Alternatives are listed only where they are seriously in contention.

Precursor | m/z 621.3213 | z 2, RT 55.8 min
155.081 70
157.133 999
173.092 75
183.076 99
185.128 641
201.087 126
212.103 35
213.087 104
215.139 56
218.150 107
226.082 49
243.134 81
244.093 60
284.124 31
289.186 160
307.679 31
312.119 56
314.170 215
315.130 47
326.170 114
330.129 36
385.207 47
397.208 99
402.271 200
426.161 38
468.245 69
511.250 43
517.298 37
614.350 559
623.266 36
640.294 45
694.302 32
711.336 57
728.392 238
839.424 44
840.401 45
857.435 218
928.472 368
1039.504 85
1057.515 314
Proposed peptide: ALEAENPDLAAK - 99%
Mods: none; Formula: C53H88N14O20; Monoisotopic mass: 1240.6299 Da; Error: -1.5 ppm; Bond coverage: 9 of 11; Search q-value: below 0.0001; Protein: Leucine--tRNA ligase (leuS, Q5LMY0); Taxon: Ruegeria pomeroyi; Neutral mass: 1240.628 Da; Residues the ladder does not order: A1-L2, A11-K12
Fragment matches:
a2: 157.133
internal-EA-CO: 173.092
internal-EA-H2O: 183.076
b2: 185.128
internal-EA: 201.087
internal-NP: 212.103
internal-PD: 213.087
internal-LE-CO: 215.139
y2: 218.150
internal-EN-H2O: 226.082
internal-LE: 243.134
internal-EN: 244.093
y3: 289.186
y6++: 307.679
internal-EAE-H2O: 312.119
b3: 314.170
internal-AEN: 315.130
internal-PDL: 326.170
internal-EAE: 330.129
b4: 385.207
internal-PDLA: 397.208
y4: 402.271
internal-PDLAA: 468.245
y5: 517.298
y6: 614.350
y7: 728.392
y8-H2O: 839.424
y8-NH3: 840.401
y8: 857.435
y9: 928.472
y10-H2O: 1039.504
y10: 1057.515

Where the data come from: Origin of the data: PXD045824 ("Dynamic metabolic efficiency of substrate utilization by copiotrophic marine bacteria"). The study's record names Alteromonas macleodii and Ruegeria pomeroyi DSS-3. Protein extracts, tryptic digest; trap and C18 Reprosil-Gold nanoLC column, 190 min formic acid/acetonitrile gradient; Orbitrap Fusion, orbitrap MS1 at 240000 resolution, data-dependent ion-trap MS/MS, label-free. Recorded for this sample: strain: DSS-3; material: cells; medium: acetate. The proteins had been digested by trypsin. Recorded on Orbitrap Fusion.